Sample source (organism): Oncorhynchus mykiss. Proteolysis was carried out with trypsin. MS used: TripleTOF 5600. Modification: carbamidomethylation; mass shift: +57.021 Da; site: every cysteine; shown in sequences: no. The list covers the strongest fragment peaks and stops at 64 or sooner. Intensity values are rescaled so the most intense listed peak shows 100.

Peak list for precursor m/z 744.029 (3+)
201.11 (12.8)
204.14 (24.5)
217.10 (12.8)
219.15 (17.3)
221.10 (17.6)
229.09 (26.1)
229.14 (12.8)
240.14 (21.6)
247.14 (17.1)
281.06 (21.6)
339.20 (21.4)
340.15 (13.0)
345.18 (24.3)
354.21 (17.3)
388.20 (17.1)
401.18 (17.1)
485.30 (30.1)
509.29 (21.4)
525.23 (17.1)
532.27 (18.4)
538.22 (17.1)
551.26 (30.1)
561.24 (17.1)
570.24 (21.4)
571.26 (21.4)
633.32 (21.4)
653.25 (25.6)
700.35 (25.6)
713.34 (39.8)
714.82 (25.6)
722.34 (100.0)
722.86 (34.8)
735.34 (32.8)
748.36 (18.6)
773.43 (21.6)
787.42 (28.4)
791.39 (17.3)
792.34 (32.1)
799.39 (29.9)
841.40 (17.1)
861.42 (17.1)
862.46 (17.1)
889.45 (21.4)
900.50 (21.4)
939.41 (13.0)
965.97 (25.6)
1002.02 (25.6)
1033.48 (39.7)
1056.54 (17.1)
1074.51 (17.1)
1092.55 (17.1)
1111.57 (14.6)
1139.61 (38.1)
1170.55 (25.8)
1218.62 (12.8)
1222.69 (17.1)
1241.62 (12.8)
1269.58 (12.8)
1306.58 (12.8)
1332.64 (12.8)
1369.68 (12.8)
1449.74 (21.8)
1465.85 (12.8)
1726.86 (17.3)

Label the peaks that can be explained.
204.14 = y2 | 532.27 = y6 | 561.24 = b6 | 633.32 = y7 | 700.35 = y22+++ | 713.34 = y15++ | 748.36 = y8 | 799.39 = b16++ | 861.42 = y9 | 965.97 = y20++ | 1033.48 = y11 | 1170.55 = y12 | 1726.86 = y18

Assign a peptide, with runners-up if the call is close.
MPAGFGMIAALHGDLDTGDGVGK
Probability correct: 0.99